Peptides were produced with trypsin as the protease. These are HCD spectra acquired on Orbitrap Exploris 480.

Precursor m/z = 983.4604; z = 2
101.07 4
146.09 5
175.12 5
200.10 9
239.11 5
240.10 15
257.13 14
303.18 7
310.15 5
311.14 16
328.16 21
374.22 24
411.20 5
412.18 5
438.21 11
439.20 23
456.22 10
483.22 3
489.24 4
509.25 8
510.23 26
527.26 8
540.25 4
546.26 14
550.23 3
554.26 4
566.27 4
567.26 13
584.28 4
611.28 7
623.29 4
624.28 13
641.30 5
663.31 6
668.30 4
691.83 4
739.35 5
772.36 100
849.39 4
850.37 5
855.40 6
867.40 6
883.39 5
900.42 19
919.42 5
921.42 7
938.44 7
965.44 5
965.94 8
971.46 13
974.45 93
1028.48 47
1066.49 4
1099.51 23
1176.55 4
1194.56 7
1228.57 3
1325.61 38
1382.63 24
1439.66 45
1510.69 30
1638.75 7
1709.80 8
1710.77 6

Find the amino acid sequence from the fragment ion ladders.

For the precursor at m/z 983.4604 in charge state 2+, the neutral mass is 1964.906 Da.

y fragments, read from the C-terminus, starting with one water and one proton (19.018):
y1 175.12: +156.10 = R
y(n) 303.18: +128.06 = a gap consistent with Q, or A + G
y(n) 374.22: +71.04 = A
y(n) 489.24: +115.02 = D
y(n) 546.26: +57.02 = G
y(n) 772.36: +226.10 = a gap consistent with E + P
y(n) 900.42: +128.06 = Q
y(n) 971.46: +71.04 = A
y(n) 1028.48: +57.02 = G
y(n) 1099.51: +71.03 = A
y(n) 1228.57: +129.06 = E
y(n) 1325.61: +97.04 = P
y(n) 1382.63: +57.02 = G
y(n) 1439.66: +57.03 = G
y(n) 1510.69: +71.03 = A
y(n) 1638.75: +128.06 = Q
y(n) 1709.80: +71.05 = A
Step from the last y ion to MH+: 256.11 = a gap consistent with Q + Q

b ions, from the N-terminus, starting at a proton (1.007):
b2 257.13: +256.12 = a gap consistent with Q + Q
b3 328.16: +71.03 = A
b4 456.22: +128.06 = Q
b5 527.26: +71.04 = A
b6 584.28: +57.02 = G
b7 641.30: +57.02 = G
b9 867.40: +226.10 = a gap consistent with E + P
b10 938.44: +71.04 = A
b(n) 1066.49: +128.05 = a gap consistent with Q, or A + G
b(n) 1194.56: +128.07 = Q

That gives {256.12}AQAGGPEAGAQ{226.10}GDA{128.06}R; these steps do not settle the rest.

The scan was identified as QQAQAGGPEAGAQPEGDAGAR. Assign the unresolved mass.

QQ accounts for the 256.12 gap (calc. 256.117).
PE accounts for the 226.10 gap (calc. 226.095).
GA accounts for the 128.06 gap (calc. 128.059).
Whole peptide: calculated 1964.894 Da, measured 1964.906.

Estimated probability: 99%
Interpreted peaks: a_1 101.07 | y_1 175.12 | internal-QA 200.10 | b_2-H2O 239.11 | b_2-NH3 240.10 | b_2 257.13 | y_3 303.18 | b_3-H2O 310.15 | b_3-NH3 311.14 | b_3 328.16 | y_4 374.22 | internal-QPEG 412.18 | b_4-H2O 438.21 | b_4-NH3 439.20 | b_4 456.22 | y_5 489.24 | b_5-H2O 509.25 | b_5-NH3 510.23 | b_5 527.26 | y_6 546.26 | internal-PEAGAQ 554.26 | b_6-H2O 566.27 | b_6-NH3 567.26 | b_6 584.28 | b_7-H2O 623.29 | b_7-NH3 624.28 | b_7 641.30 | y_14++ 663.31 | y_15++ 691.83 | y_8 772.36 | b_9-H2O 849.39 | b_9-NH3 850.37 | y_19++ 855.40 | b_9 867.40 | y_9-NH3 883.39 | y_9 900.42 | y_20++ 919.42 | b_10-NH3 921.42 | b_10 938.44 | y_10 971.46 | precursor-H2O++ 974.45 | y_11 1028.48 | b_12 1066.49 | y_12 1099.51 | b_13-H2O 1176.55 | b_13 1194.56 | y_13 1228.57 | y_14 1325.61 | y_15 1382.63 | y_16 1439.66 | y_17 1510.69 | y_18 1638.75 | y_19 1709.80